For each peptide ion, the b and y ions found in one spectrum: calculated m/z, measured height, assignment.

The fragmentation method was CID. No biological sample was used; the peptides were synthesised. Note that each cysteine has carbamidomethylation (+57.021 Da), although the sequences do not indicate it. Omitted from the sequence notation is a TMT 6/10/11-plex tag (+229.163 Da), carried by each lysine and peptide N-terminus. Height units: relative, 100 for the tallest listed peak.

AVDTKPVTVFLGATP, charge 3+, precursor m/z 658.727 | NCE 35
-----
[345.177,3] y4
[458.261,3] y5
[487.308,8] b5++
[515.303,10] b3
[535.834,3] b6++
[585.368,10] b7++
[605.329,30] y6
[616.350,8] b4
[635.892,20] b8++
[685.426,10] b9++
[758.961,20] b10++
[815.503,20] b11++
[844.013,28] b12++
[879.532,43] b13++
[930.056,100] b14++
-----

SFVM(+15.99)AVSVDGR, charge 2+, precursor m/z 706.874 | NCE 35
-----
[232.140,80] y2
[563.339,20] b3
[880.480,20] b6
[1181.607,100] b9
-----

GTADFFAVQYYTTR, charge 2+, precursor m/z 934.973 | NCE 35
-----
[287.192,3] b1
[377.214,3] y3
[388.239,8] b2
[459.276,8] b3
[574.790,99] y9++
[721.372,2] b5
[868.440,24] b6
[939.477,26] b7
[1001.505,18] y8
[1038.546,26] b8
[1148.573,19] y9
[1166.604,19] b9
[1295.642,100] y10
[1329.668,10] b10
[1410.669,12] y11
[1481.706,10] y12
[1492.731,6] b11
[1582.754,6] y13
[1593.779,3] b12
[1694.826,5] b13
-----

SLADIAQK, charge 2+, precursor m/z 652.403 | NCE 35
-----
[317.202,12] b1
[344.731,2] y4++
[376.276,19] y1
[402.245,5] y5++
[430.286,15] b2
[437.763,4] y6++
[501.323,19] b3
[504.334,20] y2
[575.371,33] y3
[616.350,100] b4
[688.456,75] y4
[729.434,17] b5
[800.472,19] b6
[803.482,22] y5
[874.520,20] y6
[928.530,9] b7
[987.604,11] y7
-----

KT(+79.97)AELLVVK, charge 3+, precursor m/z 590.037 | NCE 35
-----
[294.218,2] b1++
[344.252,2] y4++
[376.276,13] y1
[384.725,17] b2++
[420.243,9] b3++
[475.344,27] y2
[484.765,40] b4++
[500.834,4] y7++
[541.307,100] b5++
[574.413,29] y3
[597.849,23] b6++
[647.383,28] b7++
[687.497,22] y4
[696.917,5] b8++
[800.581,23] y5
[929.623,8] y6
[1000.660,14] y7
-----

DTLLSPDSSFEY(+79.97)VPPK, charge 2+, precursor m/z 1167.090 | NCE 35
-----
[345.197,3] b1
[376.276,30] y1
[446.245,4] b2
[473.328,21] y2
[559.329,13] b3
[570.381,100] y3
[669.450,9] y4
[672.413,28] b4
[759.445,32] b5
[856.498,2] b6
[887.929,1] y13++
[912.479,7] y5
[944.471,2] y14++
[971.525,41] b7
[994.995,3] y15++
[1041.522,3] y6
[1058.557,7] b8
[1145.589,8] b9
[1188.590,2] y7
[1275.622,6] y8
[1292.657,6] b10
[1362.654,28] y9
[1421.700,9] b11
[1477.681,7] y10
[1574.734,21] y11
[1661.766,12] y12
[1664.729,12] b12
[1763.798,80] b13
[1774.850,4] y13
[1860.851,3] b14
[1887.934,2] y14
[1957.903,2] b15
[1988.982,4] y15
-----

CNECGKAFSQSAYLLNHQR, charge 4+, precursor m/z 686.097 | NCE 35
-----
[303.178,14] y2
[315.175,3] y7+++
[334.185,11] y5++
[390.727,17] y6++
[410.551,3] y10+++
[439.562,6] y11+++
[440.236,22] y3
[472.259,19] y7++
[488.585,11] y12+++
[504.244,14] b2
[507.778,14] y8++
[512.264,8] y13+++
[551.294,11] y9++
[554.279,69] y4
[604.302,47] b6++
[615.323,22] y10++
[631.349,31] y14+++
[633.286,56] b3
[639.820,92] b7++
[650.357,78] y15+++
[658.839,75] y11++
[667.363,100] y5
[703.700,11] y16+++
[713.355,89] b8++
[732.373,11] y12++
[746.714,17] y17+++
[756.871,58] b9++
[767.892,8] y13++
[780.448,58] y6
[784.729,17] y18+++
[793.317,17] b4
[813.737,64] b17+++
[820.900,28] b10++
[850.339,22] b5
[856.423,61] b18+++
[864.416,58] b11++
[899.934,58] b12++
[943.511,44] y7
[975.031,6] y15++
[981.466,92] b13++
[1014.548,14] y8
[1038.008,44] b14++
[1094.550,6] b15++
[1101.580,8] y9
[1151.572,6] b16++
[1220.101,3] b17++
[1316.671,3] y11
-----

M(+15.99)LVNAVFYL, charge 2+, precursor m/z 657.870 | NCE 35
-----
[295.165,36] y2
[442.234,39] y3
[541.302,7] y4
[589.358,11] b3
[612.339,4] y5
[726.382,7] y6
[774.438,11] b5
[873.507,96] b6
[1020.575,100] b7
-----